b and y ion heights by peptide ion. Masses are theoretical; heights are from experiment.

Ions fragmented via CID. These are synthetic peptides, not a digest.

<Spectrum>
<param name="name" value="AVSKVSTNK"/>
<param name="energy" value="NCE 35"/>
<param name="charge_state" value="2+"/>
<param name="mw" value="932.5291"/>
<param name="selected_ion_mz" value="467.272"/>
<x>147.113 171.113 258.145 261.156 338.703 362.203 382.219 386.240 394.219 431.753 449.235 485.308 548.304 572.340 673.388 676.399 763.431 787.431</x>
<y>56 124 45 45 45 56 1000 45 22 225 551 112 528 45 34 135 753 90</y>
<ion>"y1" "b2" "b3" "y2" "y6(2+)" "y3" "y7(2+)" "b4" "b8(2+)" "y8(2+)" "y4" "b5" "y5" "b6" "b7" "y6" "y7" "b8"</ion>
</Spectrum>

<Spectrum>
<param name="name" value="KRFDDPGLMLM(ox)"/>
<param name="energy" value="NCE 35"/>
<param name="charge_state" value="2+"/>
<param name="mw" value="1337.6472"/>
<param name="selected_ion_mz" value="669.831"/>
<x>279.137 285.203 408.704 410.178 465.246 523.262 530.766 547.299 580.283 587.308 605.783 662.326 677.336 759.378 792.363 816.400 929.484 1054.458 1060.524 1173.609 1210.559</x>
<y>140 20 20 100 40 30 190 280 20 380 60 1000 570 20 160 20 210 20 190 140 10</y>
<ion>"y2" "b2" "b7(2+)" "y3" "b8(2+)" "y4" "b9(2+)" "b4" "y5" "b10(2+)" "y10(2+)" "b5" "y6" "b6" "y7" "b7" "b8" "y9" "b9" "b10" "y10"</ion>
</Spectrum>

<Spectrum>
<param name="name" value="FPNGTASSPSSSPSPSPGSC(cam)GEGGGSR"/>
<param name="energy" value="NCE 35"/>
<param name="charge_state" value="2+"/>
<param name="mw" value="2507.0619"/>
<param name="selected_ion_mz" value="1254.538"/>
<x>376.194 416.193 433.215 517.241 562.258 588.278 619.279 675.310 762.342 779.310 781.829 859.394 866.342 873.871 917.387 923.364 946.427 960.903 996.422 1020.416 1033.458 1075.456 1107.448 1120.491 1132.478 1181.004 1204.501 1217.543 1291.533 1304.575 1388.586 1401.628 1475.618 1488.660 1562.650 1642.734 1649.682 1729.766 1746.735 1833.767 1889.797 1920.799 1991.836</x>
<y>10 10 90 20 20 50 70 30 80 90 20 20 60 90 20 40 50 20 20 910 40 80 60 130 130 210 790 20 70 110 1000 10 360 170 140 10 60 70 850 270 10 180 90</y>
<ion>"y4" "b4" "y5" "b5" "y6" "b6" "y7" "b7" "b8" "y8" "y17(2+)" "b9" "y9" "y19(2+)" "y20(2+)" "y10" "b10" "y21(2+)" "y22(2+)" "y11" "b11" "y24(2+)" "y12" "b12" "y25(2+)" "y26(2+)" "y13" "b13" "y14" "b14" "y15" "b15" "y16" "b16" "y17" "b18" "y18" "b19" "y19" "y20" "b20" "y21" "y22"</ion>
</Spectrum>

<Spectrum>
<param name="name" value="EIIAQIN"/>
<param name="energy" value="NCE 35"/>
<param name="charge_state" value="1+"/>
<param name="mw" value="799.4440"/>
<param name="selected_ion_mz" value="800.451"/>
<x>243.134 246.145 356.218 374.203 427.255 445.241 555.314 558.325 668.398</x>
<y>10 10 70 50 50 110 370 130 1000</y>
<ion>"b2" "y2" "b3" "y3" "b4" "y4" "b5" "y5" "b6"</ion>
</Spectrum>

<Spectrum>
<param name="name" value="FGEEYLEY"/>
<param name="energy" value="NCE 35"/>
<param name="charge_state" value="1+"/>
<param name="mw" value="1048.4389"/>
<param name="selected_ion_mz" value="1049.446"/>
<x>334.140 424.208 463.182 587.271 626.246 716.314 739.330 868.372 902.378</x>
<y>50 20 110 40 200 30 540 1000 20</y>
<ion>"b3" "y3" "b4" "y4" "b5" "y5" "b6" "b7" "y7"</ion>
</Spectrum>

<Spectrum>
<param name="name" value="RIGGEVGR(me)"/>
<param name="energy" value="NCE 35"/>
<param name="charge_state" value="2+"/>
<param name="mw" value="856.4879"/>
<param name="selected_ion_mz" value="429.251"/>
<x>189.135 246.156 257.143 266.148 270.192 306.677 327.214 335.188 345.224 351.201 384.235 474.267 513.278 531.289 588.310 612.346 669.368 701.394</x>
<y>310 40 20 30 40 20 40 50 830 1000 140 40 860 90 510 240 580 580</y>
<ion>"y1" "y2" "b5(2+)" "y5(2+)" "b2" "b6(2+)" "b3" "b7(2+)" "y3" "y7(2+)" "b4" "y4" "b5" "y5" "y6" "b6" "b7" "y7"</ion>
</Spectrum>